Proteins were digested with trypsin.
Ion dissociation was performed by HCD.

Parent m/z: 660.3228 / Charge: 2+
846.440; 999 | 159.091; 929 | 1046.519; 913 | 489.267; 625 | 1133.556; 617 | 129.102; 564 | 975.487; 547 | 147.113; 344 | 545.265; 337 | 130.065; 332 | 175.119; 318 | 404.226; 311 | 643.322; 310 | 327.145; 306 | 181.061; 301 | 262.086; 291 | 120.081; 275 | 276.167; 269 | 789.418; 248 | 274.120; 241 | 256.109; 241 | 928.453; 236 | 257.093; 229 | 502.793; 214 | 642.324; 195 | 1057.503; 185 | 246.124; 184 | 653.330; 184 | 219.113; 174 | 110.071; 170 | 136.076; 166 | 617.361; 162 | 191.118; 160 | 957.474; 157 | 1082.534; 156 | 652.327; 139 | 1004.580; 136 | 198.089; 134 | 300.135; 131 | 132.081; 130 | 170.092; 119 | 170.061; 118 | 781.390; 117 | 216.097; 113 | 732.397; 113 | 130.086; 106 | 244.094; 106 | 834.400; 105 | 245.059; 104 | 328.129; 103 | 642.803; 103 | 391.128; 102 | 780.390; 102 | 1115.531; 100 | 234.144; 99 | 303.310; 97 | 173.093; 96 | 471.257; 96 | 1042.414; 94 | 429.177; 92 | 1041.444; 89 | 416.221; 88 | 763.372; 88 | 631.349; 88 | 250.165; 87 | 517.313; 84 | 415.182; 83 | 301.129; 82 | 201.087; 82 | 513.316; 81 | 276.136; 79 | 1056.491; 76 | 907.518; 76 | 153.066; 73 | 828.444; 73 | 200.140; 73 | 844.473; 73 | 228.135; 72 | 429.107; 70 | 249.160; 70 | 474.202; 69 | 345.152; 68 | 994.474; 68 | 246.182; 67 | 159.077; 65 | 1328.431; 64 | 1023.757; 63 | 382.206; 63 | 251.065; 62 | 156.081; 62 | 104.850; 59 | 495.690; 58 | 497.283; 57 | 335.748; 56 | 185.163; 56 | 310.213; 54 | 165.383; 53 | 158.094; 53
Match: WSAEGGTNIGTAR
Match confidence: 99%
Elemental formula: C55H86N18O20
Intensity explained: 41%
Backbone bonds with an ion: 10 of 12
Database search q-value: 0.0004
Observed mass: 1318.631 Da
Peptide ends: one end was not made by the enzyme
Peak assignments:
- 158.09: y1-17
- 159.09: immonium W
- 175.12: y1
- 198.09: internal GGT-18
- 216.10: internal GGT
- 244.09: internal EGG
- 246.12: a2
- 256.11: b2-18
- 274.12: b2
- 327.15: b3-18
- 345.15: b3
- 404.23: y4
- 474.20: b4
- 517.31: y5
- 631.35: y6
- 732.40: y7
- 789.42: y8
- 828.44: y9-18
- 846.44: y9
- 957.47: y10-18
- 975.49: y10
- 1046.52: y11
- 1056.49: b11-18
- 1115.53: y12-18
- 1133.56: y12